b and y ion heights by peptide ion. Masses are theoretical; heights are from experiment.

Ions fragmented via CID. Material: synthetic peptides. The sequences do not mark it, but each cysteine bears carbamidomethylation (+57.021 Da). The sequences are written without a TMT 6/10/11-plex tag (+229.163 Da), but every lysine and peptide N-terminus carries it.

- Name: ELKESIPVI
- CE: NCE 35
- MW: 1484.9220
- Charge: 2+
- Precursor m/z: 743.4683
mz,rel_int,assignment
328.22,9,y3
359.21,2,b1
479.80,12,b4^2+
523.32,52,b5^2+
579.86,100,b6^2+
628.39,22,b7^2+
677.92,63,b8^2+
829.55,1,b3
958.60,2,b4
1014.64,1,y7
1045.63,7,b5
1127.72,2,y8
1158.71,31,b6

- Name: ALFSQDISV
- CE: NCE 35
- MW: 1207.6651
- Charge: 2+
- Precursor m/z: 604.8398
mz,rel_int,assignment
205.12,33,y2
561.29,17,y5
891.48,67,b6
1004.56,100,b7

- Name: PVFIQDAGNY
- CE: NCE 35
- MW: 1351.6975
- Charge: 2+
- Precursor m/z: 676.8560
mz,rel_int,assignment
296.12,8,y2
353.15,10,y3
424.18,5,y4
426.29,31,b2
539.21,19,y5
573.36,21,b3
667.27,100,y6
686.44,32,b4
780.35,10,y7
814.50,40,b5
927.42,15,y8
929.53,20,b6
1000.57,33,b7
1057.59,26,b8
1171.63,7,b9

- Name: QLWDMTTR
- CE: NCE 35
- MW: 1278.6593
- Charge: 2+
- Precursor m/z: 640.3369
mz,rel_int,assignment
276.17,1,y2
358.23,17,b1
377.21,2,y3
471.31,12,b2
508.25,100,y4
623.28,8,y5
657.39,5,b3
772.42,99,b4
809.36,10,y6
903.46,7,b5
922.45,14,y7
1004.51,7,b6
1105.55,4,b7

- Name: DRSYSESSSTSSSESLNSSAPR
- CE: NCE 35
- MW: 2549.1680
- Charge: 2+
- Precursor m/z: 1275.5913
mz,rel_int,assignment
430.24,1,y4
501.30,2,b2
517.27,1,y5
631.32,1,y6
705.33,1,y14^2+
751.39,2,b4
752.34,2,b12^2+
831.43,20,y8
860.38,2,b14^2+
903.90,3,b15^2+
960.47,3,y9
967.47,13,b6
1017.46,2,b17^2+
1025.45,2,y20^2+
1047.51,4,y10
1060.97,1,b18^2+
1103.50,100,y21^2+
1104.49,18,b19^2+
1134.54,4,y11
1140.01,3,b20^2+
1141.53,4,b8
1188.54,6,b21^2+
1221.57,7,y12
1228.56,4,b9
1322.62,5,y13
1409.65,4,y14
1416.64,2,b11
1496.68,3,y15
1503.68,1,b12
1583.71,16,y16
1712.76,2,y17
1719.75,8,b14
1799.79,2,y18
1919.87,2,b16
1962.85,3,y19

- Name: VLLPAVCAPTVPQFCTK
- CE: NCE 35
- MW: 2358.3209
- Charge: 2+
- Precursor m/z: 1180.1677
mz,rel_int,assignment
477.32,2,y2
555.41,51,b3
637.35,5,y3
652.46,2,b4
723.50,13,b5
784.42,7,y4
822.57,17,b6
902.97,2,y14^2+
912.48,1,y5
982.60,16,b7
1009.53,100,y6
1053.63,24,b8
1108.60,6,y7
1209.65,3,y8
1251.73,6,b10
1306.70,61,y9
1350.80,19,b11
1377.74,18,y10
1537.77,27,y11
1575.91,1,b13
1636.84,7,y12
1707.88,3,y13
1804.93,56,y14
1918.01,5,y15

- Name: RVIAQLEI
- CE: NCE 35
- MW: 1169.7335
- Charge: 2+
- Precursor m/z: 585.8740
mz,rel_int,assignment
335.23,2,b4^2+
386.27,5,b1
399.26,18,b5^2+
455.81,25,b6^2+
485.34,3,b2
520.33,100,b7^2+
573.32,1,y5
598.42,3,b3
669.46,5,b4
797.52,12,b5
910.60,9,b6
1039.65,4,b7

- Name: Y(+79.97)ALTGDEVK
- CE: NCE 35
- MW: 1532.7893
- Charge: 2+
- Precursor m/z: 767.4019
mz,rel_int,assignment
376.28,34,y1
473.20,18,b1
475.34,27,y2
544.24,14,b2
604.39,90,y3
657.32,25,b3
719.41,68,y4
758.37,50,b4
776.44,19,y5
815.39,4,b5
877.48,27,y6
930.42,100,b6
990.57,15,y7
1059.46,25,b7
1061.60,22,y8
1158.53,24,b8

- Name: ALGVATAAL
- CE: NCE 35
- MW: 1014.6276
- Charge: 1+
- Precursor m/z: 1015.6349
mz,rel_int,assignment
301.21,5,b1
414.29,9,b2
471.31,17,b3
570.38,26,b4
602.35,1,y7
641.42,31,b5
715.43,6,y8
742.47,36,b6
813.50,54,b7
884.54,100,b8

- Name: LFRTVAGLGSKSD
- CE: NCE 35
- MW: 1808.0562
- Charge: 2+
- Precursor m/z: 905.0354
mz,rel_int,assignment
343.25,10,b1
490.32,7,b2
578.33,7,y3
646.42,12,b3
660.38,5,y11^2+
665.37,12,y4
722.39,29,y5
733.91,7,y12^2+
747.47,5,b4
795.00,60,b11^2+
835.47,10,y6
838.52,100,b12^2+
846.54,36,b5
892.49,12,y7
917.58,12,b6
963.53,26,y8
974.60,7,b7
1062.60,12,y9
1087.68,17,b8
1144.70,7,b9
1163.65,19,y10
1231.74,5,b10
1319.75,2,y11
1466.82,5,y12

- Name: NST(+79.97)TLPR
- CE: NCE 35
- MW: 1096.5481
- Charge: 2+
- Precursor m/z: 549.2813
mz,rel_int,assignment
175.12,11,y1
243.66,1,y4^2+
272.17,100,y2
344.21,8,b1
377.68,5,y6^2+
385.26,12,y3
431.25,3,b2
486.30,72,y4
612.26,10,b3
667.32,2,y5
713.31,3,b4
754.35,6,y6
826.39,67,b5
923.44,5,b6